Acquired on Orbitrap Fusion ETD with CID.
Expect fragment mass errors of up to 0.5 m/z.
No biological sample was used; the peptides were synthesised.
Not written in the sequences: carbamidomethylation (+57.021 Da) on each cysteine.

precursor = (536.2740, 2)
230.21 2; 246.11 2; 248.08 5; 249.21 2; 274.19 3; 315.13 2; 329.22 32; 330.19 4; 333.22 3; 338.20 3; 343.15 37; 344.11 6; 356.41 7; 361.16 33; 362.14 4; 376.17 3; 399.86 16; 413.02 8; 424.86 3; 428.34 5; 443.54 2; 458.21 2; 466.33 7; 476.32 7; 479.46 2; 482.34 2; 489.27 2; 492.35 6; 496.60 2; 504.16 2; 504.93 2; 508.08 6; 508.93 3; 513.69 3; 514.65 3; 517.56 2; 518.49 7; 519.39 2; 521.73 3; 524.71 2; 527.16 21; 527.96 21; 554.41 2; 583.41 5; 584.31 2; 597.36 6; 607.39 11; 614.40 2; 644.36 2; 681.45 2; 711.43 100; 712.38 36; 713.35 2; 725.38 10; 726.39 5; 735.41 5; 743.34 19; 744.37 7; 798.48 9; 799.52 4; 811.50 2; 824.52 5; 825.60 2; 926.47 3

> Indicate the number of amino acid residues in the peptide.
Its length is 9 residues.

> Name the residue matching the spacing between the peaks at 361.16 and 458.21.
They sit 97.05 apart, and that matches proline (P) (residue mass 97.05).

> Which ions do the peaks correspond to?
ion	m/z
y6	711.43
b3-H2O	343.15
y6 M+1	712.38
b3	361.16
y3	329.22
prec-H2O 2+	527.16
b6	743.34
b6-H2O	725.38
y7 2+	413.02
b6 M+1	744.37
y5-NH3	597.36
b2	248.08
y4	428.34
b6-H2O M+1	726.39
y7	824.52
b3 M+1	362.14
a3	333.22
b4	458.21
y5	614.40
y7 M+1	825.60

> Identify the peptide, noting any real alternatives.
#1 CSIPWVPGR, probability 99%

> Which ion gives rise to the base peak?
For m/z 711.43, the assignment is y6: the last 6 residues (PWVPGR), charge 1+.